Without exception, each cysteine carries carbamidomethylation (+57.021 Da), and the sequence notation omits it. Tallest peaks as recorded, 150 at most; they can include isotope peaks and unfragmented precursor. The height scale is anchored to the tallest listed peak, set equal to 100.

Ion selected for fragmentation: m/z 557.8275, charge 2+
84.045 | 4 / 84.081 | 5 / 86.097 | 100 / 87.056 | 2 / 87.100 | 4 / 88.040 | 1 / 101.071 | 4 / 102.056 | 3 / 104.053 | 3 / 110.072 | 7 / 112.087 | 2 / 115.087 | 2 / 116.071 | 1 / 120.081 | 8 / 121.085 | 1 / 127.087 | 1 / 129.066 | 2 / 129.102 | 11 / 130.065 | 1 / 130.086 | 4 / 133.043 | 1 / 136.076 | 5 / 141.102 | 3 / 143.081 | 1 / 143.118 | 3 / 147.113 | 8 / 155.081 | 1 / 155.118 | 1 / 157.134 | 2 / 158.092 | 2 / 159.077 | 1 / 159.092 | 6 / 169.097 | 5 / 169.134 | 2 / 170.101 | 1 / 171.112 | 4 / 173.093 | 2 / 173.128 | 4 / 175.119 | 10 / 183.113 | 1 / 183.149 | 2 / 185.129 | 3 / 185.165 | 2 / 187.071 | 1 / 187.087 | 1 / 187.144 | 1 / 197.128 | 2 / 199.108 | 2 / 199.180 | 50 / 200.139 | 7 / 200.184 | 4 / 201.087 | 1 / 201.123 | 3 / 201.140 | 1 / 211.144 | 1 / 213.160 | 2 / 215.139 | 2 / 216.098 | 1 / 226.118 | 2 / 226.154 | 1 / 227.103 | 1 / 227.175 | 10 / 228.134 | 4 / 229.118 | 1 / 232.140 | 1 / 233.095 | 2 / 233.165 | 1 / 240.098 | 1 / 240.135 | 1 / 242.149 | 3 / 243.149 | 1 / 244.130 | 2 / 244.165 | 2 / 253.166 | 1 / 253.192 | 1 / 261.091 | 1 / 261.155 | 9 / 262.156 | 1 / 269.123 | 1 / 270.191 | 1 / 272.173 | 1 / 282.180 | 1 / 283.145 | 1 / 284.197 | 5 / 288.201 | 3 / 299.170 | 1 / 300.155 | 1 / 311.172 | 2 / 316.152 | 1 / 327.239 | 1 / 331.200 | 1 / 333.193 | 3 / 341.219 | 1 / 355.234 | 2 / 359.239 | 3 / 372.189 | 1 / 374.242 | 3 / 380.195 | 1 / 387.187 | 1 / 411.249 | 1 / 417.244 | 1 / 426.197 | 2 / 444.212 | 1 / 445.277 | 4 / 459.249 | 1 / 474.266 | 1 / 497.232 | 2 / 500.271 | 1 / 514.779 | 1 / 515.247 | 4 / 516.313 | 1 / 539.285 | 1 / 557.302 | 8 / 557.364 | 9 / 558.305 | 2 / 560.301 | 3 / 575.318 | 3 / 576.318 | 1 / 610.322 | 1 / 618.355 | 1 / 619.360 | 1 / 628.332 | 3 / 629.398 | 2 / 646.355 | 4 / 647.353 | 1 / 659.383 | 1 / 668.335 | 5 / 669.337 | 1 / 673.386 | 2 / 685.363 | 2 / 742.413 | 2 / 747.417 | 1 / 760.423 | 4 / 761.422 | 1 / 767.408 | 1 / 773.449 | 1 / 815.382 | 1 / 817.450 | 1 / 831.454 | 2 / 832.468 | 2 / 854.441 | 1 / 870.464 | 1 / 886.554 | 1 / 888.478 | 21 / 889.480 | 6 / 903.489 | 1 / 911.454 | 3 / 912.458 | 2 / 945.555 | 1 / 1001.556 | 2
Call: LIGASLDAINK
Confidence: 0.99
Could also be: none found
Modified residues: none
Monoisotopic mass: 1113.6394 Da
Error: +1.0 ppm
Bonds covered: 10 of 10
Order taken from the database: none
Marked peaks: 86.097 -> immonium L/I | 199.180 -> a2 | 888.478 -> y9 | 129.102 -> y1-18 | 227.175 -> b2 | 261.155 -> y2 | 147.113 -> y1 | 200.139 -> internal-IN-28 | 889.480 -> y9 iso1 | 84.081 -> immonium K-17 | 284.197 -> b3 | 760.423 -> y7 | 101.071 -> internal-GA-28 | 87.100 -> immonium L/I iso1 | 228.134 -> internal-IN | 445.277 -> y4 | 171.112 -> internal-IG | 200.184 -> a2 iso1 | 130.086 -> y1-17 | 173.128 -> internal-SL-28 | 374.242 -> y3 | 560.301 -> y5 | 143.118 -> internal-IG-28 | 201.123 -> internal-SL | 185.129 -> internal-AI | 242.149 -> internal-IGA | 831.454 -> y8 | 157.134 -> internal-AI-28 | 673.386 -> y6 | 355.234 -> b4 | 87.056 -> immonium N | 244.130 -> y2-17 | 742.413 -> y7-18 | 129.066 -> internal-GA | 1001.556 -> y10 | 229.118 -> internal-LD | 300.155 -> internal-LDA | 761.422 -> y7 iso1 | 88.040 -> immonium D | 183.113 -> internal-SL-18 | 387.187 -> internal-ASLD | 299.170 -> internal-AIN | 159.077 -> internal-AS | 187.071 -> internal-DA | 327.239 -> a4 | 870.464 -> y9-18 | 216.098 -> internal-GAS | 262.156 -> y2 iso1 | 316.152 -> internal-SLD

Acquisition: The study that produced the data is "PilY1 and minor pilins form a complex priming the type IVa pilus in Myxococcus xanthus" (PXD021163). organism=Myxococcus xanthus DK 1622. Conditions of this sample: strain: DK1622 derivative. The digestion used trypsin. Instrument = Q Exactive.